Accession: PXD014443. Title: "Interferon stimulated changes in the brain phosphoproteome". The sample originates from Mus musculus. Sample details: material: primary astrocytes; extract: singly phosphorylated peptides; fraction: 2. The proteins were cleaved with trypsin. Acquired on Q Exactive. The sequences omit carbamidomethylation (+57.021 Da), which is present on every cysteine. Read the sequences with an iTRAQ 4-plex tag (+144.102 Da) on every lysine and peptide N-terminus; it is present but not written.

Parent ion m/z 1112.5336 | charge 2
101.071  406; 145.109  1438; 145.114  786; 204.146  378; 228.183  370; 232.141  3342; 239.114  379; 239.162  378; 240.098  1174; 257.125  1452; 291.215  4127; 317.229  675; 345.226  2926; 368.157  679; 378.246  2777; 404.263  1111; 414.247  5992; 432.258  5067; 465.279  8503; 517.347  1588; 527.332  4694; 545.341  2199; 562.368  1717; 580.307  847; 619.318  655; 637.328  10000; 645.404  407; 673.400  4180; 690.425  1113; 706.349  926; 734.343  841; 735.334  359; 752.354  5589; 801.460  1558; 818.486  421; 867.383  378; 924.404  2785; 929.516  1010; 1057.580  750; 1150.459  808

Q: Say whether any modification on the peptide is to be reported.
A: Yes, specifically deamidation on N13.

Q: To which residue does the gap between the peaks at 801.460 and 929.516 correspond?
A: gap=128.056; residue=glutamine (Q); residue mass=128.059

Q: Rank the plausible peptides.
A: SLSLQQQQQDGDN[Deamidated]GDSSK
Reliability: 99%

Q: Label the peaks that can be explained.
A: imm. Q at 101.071 | whole tag at 145.109 | a1 at 204.146 | b1 at 232.141 | QQ internal at 257.125 | y1 at 291.215 | a2 at 317.229 | b2 at 345.226 | y2 at 378.246 | a3 at 404.263 | b3-18 at 414.247 | b3 at 432.258 | y3 at 465.279 | a4 at 517.347 | b4-18 at 527.332 | b4 at 545.341 | y4 at 580.307 | y5-18 at 619.318 | y5 at 637.328 | a5 at 645.404 | b5 at 673.400 | y6-18 at 734.343 | y6-17 at 735.334 | y6 at 752.354 | b6 at 801.460 | y7 at 867.383 | y8 at 924.404 | b7 at 929.516 | b8 at 1057.580 | y10-17 at 1150.459

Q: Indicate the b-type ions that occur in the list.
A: b1, b2, b3, b4, b5, b6, b7 and b8.

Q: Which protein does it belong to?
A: Ubiquitin carboxyl-terminal hydrolase 47 (Usp47, Q8BY87), residues 882 to 899.

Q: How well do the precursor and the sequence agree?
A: By calculation the m/z is 1112.5320, which means an error of +1.4 ppm.